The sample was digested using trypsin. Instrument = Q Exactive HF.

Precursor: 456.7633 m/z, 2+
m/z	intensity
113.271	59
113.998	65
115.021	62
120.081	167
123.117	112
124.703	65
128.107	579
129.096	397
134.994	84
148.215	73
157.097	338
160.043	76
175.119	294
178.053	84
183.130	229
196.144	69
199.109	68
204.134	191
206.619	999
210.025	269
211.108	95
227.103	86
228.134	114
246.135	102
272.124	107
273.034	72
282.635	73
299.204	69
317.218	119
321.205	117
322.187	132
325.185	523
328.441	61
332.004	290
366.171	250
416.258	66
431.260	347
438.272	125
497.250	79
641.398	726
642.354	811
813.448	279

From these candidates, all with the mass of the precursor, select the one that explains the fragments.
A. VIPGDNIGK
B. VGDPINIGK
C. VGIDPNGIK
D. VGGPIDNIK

The answer is B.

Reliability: very high, 99%
Peak labels: y(6) = 641.398, internal PIN = 325.185, y(4) = 431.260, b(2) = 157.097, y(8) = 813.448, y(2) = 204.134, internal PINI = 438.272, y(3) = 317.218, y(6)++ = 321.205, b(3) = 272.124